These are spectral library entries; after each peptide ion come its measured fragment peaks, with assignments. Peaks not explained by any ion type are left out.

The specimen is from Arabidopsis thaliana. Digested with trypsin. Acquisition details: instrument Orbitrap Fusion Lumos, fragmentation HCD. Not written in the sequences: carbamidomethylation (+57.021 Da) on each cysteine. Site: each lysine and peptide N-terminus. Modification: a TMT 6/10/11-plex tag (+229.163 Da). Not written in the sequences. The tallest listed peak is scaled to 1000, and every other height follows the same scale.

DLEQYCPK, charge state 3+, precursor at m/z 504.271
-----
[133.043,160] C(cam) immonium
[136.075,375] Y immonium
[230.170,211] tag ion
[237.167,139] y2++
[345.197,75] b1
[376.276,282] y1
[458.281,174] b2
[473.328,1000] y2
[559.331,45] a3
[587.324,310] b3
[633.359,85] y3
[687.389,109] a4
[715.382,560] b4
[796.419,27] y4
[850.446,116] a5
[878.446,126] b5
-----
Conf.: almost certain

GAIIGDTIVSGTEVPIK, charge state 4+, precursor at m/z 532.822
-----
[183.149,96] int. PI-CO
[187.108,25] int. VS
[211.144,21] int. PI
[228.098,69] int. SGT-H2O
[230.170,49] tag ion
[231.098,23] int. TE
[246.109,24] int. SGT
[256.093,45] int. GDT-H2O
[270.109,40] int. GTE-H2O
[274.104,23] int. GDT
[286.140,21] int. IGD
[288.119,25] int. GTE
[293.710,332] y3++
[358.229,70] b2
[375.151,47] int. SGTE
[376.276,439] y1
[387.188,23] int. IGDT
[443.319,21] a3
[471.313,321] b3
[489.360,246] y2
[584.398,179] b4
[586.413,1000] y3
[641.419,69] b5
[685.481,65] y4
[756.446,242] b6
[814.519,23] y5
[829.498,17] a7
[839.483,195] b7-H2O
[857.493,310] b7
[952.565,45] b8-H2O
[970.577,152] b8
[1051.637,20] b9-H2O
[1069.645,67] b9
-----
Conf.: almost certain

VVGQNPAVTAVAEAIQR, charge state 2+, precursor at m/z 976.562
-----
[175.119,175] y1
[230.171,1000] tag ion
[301.245,402] a1
[329.240,525] b1
[400.315,73] a2
[428.309,246] b2
[485.330,144] b3
[487.302,168] y4
[539.319,70] int. PAVTAV
[585.392,101] a4
[613.391,277] b4
[687.386,95] y6
[699.437,71] a5
[727.434,412] b5
[857.488,105] y8
[895.519,101] b7
[958.533,276] y9
[968.052,147] p-NH3++
[994.591,104] b8
[1057.605,102] y10
[1128.644,68] y11
[1225.696,626] y12
[1339.736,211] y13
[1524.820,426] y15
[1623.889,365] y16
-----
Conf.: almost certain

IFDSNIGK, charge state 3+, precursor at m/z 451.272
-----
[120.081,62] F immonium
[202.083,25] int. SN
[230.170,206] tag ion
[315.260,61] a1
[343.254,200] b1
[365.721,13] y5-NH3++
[376.276,287] y1
[433.297,1000] y2
[462.326,15] a2
[490.323,174] b2
[546.382,83] y3
[605.350,402] b3
[643.399,24] y4-NH3
[664.383,21] a4
[674.371,98] b4-H2O
[692.382,181] b4
[778.430,133] a5
[788.414,34] b5-H2O
[806.425,354] b5
-----
Conf.: almost certain